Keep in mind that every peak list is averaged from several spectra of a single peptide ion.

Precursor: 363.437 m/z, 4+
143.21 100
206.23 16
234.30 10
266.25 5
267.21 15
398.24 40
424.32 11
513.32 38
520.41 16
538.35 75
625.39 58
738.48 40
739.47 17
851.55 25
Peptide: SPMFHLLSPEHR
Certainty: good, 90%
Modified residues: none; Formula: C65H99N19O17S; Explained intensity: 52%; Bonds covered: 4 of 11; Residues whose order the peaks leave open: S1-H5, P9-R12
What each peak is:
  424.32 y3-NH3
  520.41 y4-H2O
  538.35 y4
  625.39 y5
  738.48 y6
  739.47 y6 isotope
  851.55 y7

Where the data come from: Taxon: Zea mays. Method used for fragmentation: HCD. The fragment scans are low resolution (about ±0.5 m/z).